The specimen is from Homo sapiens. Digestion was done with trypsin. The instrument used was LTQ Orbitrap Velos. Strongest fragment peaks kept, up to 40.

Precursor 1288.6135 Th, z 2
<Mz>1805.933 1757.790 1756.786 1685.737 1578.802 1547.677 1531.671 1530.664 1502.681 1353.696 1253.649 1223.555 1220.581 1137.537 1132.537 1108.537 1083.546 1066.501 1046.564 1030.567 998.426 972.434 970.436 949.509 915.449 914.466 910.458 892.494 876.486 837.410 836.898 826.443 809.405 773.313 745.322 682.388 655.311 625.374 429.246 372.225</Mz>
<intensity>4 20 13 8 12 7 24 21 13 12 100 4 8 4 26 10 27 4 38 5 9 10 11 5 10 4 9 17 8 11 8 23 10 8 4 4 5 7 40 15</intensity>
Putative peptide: GDRGENGSPGAPGAP(ox)GHPGPP(ox)GPVGPAGK, outside chance
Precursor neutral mass: 2575.212 Da
Peak assignments: y4 at 372.225; y5 at 429.246; y7 at 625.374; y8 at 682.388; y10 at 892.494; y11 at 949.509; y12 at 1046.564; y15 at 1353.696; y18 at 1578.802; b8 at 773.313; b11 at 998.426; b14 at 1223.555; b17 at 1530.664; a8 at 745.322; a11 at 970.436; a17 at 1502.681; b17 isotope at 1531.671